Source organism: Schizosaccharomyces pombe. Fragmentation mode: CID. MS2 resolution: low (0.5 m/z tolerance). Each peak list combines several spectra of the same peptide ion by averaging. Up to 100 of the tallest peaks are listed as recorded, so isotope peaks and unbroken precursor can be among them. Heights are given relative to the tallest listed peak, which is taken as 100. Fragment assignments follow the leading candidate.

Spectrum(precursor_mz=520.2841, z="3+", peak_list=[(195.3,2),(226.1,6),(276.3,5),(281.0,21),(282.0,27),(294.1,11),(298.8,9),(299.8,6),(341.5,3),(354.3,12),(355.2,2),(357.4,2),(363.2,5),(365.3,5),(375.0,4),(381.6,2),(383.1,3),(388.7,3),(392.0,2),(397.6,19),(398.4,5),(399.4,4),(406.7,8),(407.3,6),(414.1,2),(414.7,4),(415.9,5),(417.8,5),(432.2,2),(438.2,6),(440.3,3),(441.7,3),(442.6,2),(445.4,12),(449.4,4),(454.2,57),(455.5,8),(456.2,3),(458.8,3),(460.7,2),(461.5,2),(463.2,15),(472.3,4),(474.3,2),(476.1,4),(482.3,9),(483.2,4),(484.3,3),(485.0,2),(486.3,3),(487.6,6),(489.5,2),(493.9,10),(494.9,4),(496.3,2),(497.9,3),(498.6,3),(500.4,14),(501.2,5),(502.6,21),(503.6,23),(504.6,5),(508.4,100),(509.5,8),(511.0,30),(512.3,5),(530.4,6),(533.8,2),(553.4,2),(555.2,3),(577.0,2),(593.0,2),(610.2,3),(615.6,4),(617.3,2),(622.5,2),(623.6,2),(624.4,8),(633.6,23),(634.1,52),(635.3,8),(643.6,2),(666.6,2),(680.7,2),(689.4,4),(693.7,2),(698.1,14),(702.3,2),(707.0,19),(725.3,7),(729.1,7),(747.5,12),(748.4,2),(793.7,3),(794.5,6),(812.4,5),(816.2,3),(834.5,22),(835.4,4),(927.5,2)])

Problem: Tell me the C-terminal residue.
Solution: That is lysine (K).

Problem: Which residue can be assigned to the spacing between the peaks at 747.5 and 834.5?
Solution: The match is serine (S): gap 87.0, residue mass 87.0.

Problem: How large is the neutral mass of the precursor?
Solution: The value is 1557.830 Da, the product of (m/z − 1.00728) and 3.

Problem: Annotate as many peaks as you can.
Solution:
454.2  b9-H2O^2
511.0  b10-H2O^2
633.6  b12^2
834.5  y7
707.0  b13^2
397.6  b8-H2O^2
463.2  b9^2
698.1  b13-H2O^2
500.4  b5
747.5  y6
354.3  b7-H2O^2
294.1  y2
624.4  b12-H2O^2
406.7  b8^2
725.3  b7
407.3  y3
812.4  b8
501.2  b5 iso1
835.4  y7 iso1
748.4  y6 iso1

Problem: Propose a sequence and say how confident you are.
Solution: {"HGGFTPQSILNLFK": 0.99}

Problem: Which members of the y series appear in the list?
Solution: y2, y3, y6 and y7.